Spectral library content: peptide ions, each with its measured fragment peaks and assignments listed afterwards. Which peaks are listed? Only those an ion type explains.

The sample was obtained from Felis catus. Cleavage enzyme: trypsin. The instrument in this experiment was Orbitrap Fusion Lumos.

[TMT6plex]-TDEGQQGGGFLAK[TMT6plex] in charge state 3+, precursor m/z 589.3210
101.0704		8 (Q immonium)
120.0802		44 (F immonium)
186.0866		7 (internal-GQ)
230.1693		18 (cleaved tag)
376.2746		47 (y1)
446.2437		15 (b2)
447.3117		100 (y2)
560.3951		59 (y3)
575.2859		22 (b3)
614.2973		4 (b4-18)
632.3073		21 (b4)
707.4626		12 (y4)
732.3707		12 (a5)
742.3545		4 (b5-18)
760.3652		41 (b5)
764.4847		11 (y5)
821.5053		12 (y6)
860.4263		4 (a6)
878.5267		21 (y7)
888.4228		15 (b6)
945.4467		9 (b7)
1002.4645		9 (b8)
1031.4955		6 (a9)
1042.4597		7 (b9-17)
1059.4863		43 (b9)
1178.5615		5 (a10)
1189.5267		3 (b10-17)
1206.5535		10 (b10)
Match probability: 0.99

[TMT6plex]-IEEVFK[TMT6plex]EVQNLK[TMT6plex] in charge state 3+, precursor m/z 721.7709
102.0549		5 (E immonium)
120.0805		26 (F immonium)
180.1264		6 (y1-17^2+)
230.1698		100 (cleaved tag)
315.2575		12 (a1)
343.2545		10 (b1)
376.2756		58 (y1)
472.2954		17 (b2)
489.3594		17 (y2)
601.3372		21 (b3)
603.4054		9 (y3)
667.3904		46 (b7^2+)
700.4062		9 (b4)
716.0940		25 (precursor-17^3+)
731.4616		19 (y4)
780.9540		24 (b9^2+)
830.5286		15 (y5)
837.9785		15 (b10^2+)
847.4781		7 (b5)
894.5132		10 (b11^2+)
911.0277		23 (y11^2+)
959.5729		13 (y6)
Match probability: 0.99

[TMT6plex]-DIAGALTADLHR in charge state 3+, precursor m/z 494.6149
110.0710		9 (H immonium)
156.5926		3 (y2^2+)
158.0925		2 (y1-17)
175.1188		26 (y1)
213.1345		3 (y3^2+)
230.1699		10 (cleaved tag)
288.1191		3 (internal-TAD)
295.1505		4 (y2-17)
312.1769		7 (y2)
345.1972		12 (b1)
356.6899		6 (y6^2+)
404.2280		3 (y7-18^2+)
408.2328		3 (y3-17)
425.2622		36 (y3)
430.2868		9 (a2)
458.2810		24 (b2)
523.2613		3 (y4-17)
529.3187		16 (b3)
540.2888		32 (y4)
586.3398		84 (b4)
611.3262		40 (y5)
629.3824		24 (a5)
657.3771		100 (b5)
695.3475		3 (y6-17)
712.3738		63 (y6)
742.4630		3 (a6)
770.4608		17 (b6)
825.4615		8 (y7)
Match probability: 0.99